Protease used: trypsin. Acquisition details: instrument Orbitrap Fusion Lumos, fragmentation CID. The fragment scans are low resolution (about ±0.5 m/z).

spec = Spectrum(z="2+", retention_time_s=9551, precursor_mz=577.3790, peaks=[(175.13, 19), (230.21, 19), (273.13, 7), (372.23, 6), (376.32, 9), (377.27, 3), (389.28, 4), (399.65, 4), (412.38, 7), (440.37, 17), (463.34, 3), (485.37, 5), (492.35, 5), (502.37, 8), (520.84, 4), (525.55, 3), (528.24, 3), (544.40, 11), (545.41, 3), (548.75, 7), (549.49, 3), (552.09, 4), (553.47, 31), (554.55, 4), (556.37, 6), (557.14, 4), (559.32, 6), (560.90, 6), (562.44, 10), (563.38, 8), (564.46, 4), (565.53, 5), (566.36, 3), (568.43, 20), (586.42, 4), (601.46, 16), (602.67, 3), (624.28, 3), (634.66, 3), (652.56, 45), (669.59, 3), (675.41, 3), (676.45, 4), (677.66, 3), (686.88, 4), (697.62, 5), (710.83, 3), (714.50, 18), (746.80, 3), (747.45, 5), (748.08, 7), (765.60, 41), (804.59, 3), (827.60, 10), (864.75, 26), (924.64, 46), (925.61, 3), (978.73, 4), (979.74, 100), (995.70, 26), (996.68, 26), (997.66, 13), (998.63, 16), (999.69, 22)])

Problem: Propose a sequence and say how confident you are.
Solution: [+229.1629]-PLLVLVDR
Confidence in the match: 99%

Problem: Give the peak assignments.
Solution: 175.13 = y1 | 273.13 = y2-NH3 | 372.23 = y3-NH3 | 389.28 = y3 | 412.38 = a2 | 440.37 = b2 | 485.37 = y4-NH3 | 502.37 = y4 | 525.55 = a3 | 553.47 = b3 | 554.55 = b3 13C | 568.43 = precursor-H2O(2+) | 601.46 = y5 | 652.56 = b4 | 714.50 = y6 | 765.60 = b5 | 827.60 = y7 | 864.75 = b6 | 979.74 = b7